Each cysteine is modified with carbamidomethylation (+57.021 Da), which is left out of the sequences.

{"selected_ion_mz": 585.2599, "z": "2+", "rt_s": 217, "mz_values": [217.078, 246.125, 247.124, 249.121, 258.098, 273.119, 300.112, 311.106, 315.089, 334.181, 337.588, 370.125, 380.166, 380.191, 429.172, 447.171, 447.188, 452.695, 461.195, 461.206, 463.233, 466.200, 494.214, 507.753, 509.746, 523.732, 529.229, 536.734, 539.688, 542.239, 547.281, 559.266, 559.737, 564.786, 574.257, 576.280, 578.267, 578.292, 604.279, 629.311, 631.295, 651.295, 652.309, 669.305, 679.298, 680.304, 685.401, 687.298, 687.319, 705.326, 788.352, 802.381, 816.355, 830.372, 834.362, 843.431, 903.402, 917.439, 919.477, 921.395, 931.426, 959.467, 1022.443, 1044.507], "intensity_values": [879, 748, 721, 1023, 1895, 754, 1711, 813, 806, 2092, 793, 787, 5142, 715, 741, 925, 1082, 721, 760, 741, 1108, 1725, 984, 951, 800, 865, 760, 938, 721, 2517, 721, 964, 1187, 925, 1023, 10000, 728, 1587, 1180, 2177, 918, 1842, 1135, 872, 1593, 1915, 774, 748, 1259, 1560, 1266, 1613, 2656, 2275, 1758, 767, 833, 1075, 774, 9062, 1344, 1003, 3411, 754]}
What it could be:
  FTSEEPVHHS	confident, 99%
Elemental formula: C51H72N14O18 | Precursor mass error: -8.2 ppm | Matched intensity: 42% | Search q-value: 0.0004 | Neutral mass: 1168.505 Da | Peptide ends: one end was not made by the enzyme
Fragment matches:
  576.280 y(5)
  921.395 y(8)
  380.166 y(3)
  1022.443 y(9)
  816.355 y(7)-H2O
  834.362 y(7)
  705.326 y(6)
  687.319 y(6)-H2O
  447.188 b(4)-H2O
  249.121 b(2)
  217.078 internal-SE
  523.732 b(9)-H2O(2+)
  903.402 y(8)-H2O
  461.206 y(8)(2+)

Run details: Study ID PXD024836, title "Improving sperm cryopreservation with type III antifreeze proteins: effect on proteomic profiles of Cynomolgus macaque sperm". Sample details: organism: Macaca fascicularis; material: sperm. Digestion: trypsin. MS used: timsTOF Pro.